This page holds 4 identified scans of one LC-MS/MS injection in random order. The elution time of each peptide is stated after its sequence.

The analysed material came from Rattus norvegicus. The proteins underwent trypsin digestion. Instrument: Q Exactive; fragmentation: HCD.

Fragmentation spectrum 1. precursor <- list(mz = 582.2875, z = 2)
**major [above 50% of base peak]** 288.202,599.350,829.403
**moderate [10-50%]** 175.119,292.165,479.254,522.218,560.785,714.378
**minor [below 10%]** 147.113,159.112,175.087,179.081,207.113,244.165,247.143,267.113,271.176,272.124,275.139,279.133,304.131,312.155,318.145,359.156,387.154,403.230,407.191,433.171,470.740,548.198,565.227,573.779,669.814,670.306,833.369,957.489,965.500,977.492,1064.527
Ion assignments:
ion	m/z
y1	175.119
y2	288.202
y3	403.230
y5	599.350
y6	714.378
y7	829.403
y8	957.489
y8^2	479.254
b4	565.227
y2-17	271.176
y8-17^2	470.740
b2-17	318.145
b3-17	433.171
b4-17	548.198
a1	179.081
precursor-17^2	573.779
int. DPV	312.155
int. KDD	359.156
Match: [Carbamyl]-YKDDPVDLR (prob. 85%)
RT (min): 62.1

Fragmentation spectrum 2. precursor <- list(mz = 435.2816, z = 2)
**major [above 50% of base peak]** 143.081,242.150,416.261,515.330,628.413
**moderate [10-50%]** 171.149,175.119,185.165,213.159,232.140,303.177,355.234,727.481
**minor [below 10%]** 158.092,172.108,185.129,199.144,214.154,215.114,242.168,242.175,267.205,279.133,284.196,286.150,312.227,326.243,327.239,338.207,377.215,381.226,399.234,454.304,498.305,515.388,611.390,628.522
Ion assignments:
ion	m/z
y1	175.119
y2	232.140
y3	303.177
y4	416.261
y5	515.330
y6	628.413
y7	727.481
b1	143.081
b2	242.150
b3	355.234
b4	454.304
y1-17	158.092
y2-17	215.114
y3-17	286.150
y4-17	399.234
y5-17	498.305
y6-17	611.390
a2	214.154
a3	327.239
int. LA	185.129
int. VL-28	185.165
int. VL	213.159
int. VLA	284.196
int. VLV	312.227
int. LVL	326.243
Match: [Carbamyl]-VVLVLAGR (prob. 85%)
RT (min): 106.5

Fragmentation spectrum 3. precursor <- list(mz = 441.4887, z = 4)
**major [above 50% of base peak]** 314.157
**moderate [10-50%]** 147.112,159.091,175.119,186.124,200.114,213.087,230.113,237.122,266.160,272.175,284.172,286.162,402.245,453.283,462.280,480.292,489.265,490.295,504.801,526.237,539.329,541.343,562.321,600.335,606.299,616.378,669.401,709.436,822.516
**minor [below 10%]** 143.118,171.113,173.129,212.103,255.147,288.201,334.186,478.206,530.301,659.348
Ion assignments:
ion	m/z
y1	147.112
y2	284.172
y4	480.292
y6	709.436
y7	822.516
y8^2	504.801
b1	200.114
b2	314.157
b4	526.237
y2-18	266.160
y4-18	462.280
a2	286.162
int. NP	212.103
int. PD	213.087
int. TQ	230.113
int. PVH	334.186
immonium W	159.091
Match: [Carbamyl]-RNPDTQWITKPVHK (prob. 90%)
RT (min): 49.8

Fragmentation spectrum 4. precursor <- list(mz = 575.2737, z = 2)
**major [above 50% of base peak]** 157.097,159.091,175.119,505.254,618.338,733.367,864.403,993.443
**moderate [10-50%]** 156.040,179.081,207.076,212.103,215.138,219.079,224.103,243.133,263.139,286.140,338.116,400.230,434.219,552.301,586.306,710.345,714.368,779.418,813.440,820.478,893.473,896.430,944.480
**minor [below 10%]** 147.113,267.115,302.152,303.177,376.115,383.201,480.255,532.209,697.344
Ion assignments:
ion	m/z
y1	175.119
y2	303.177
y3	434.219
y4	505.254
y5	618.338
y6	733.367
y7	864.403
y8	993.443
b1	157.097
b2	286.140
b4	532.209
int. EMD	376.115
Match: [Carbamyl]-LEMDLAMQR (prob. 90%)
RT (min): 98.5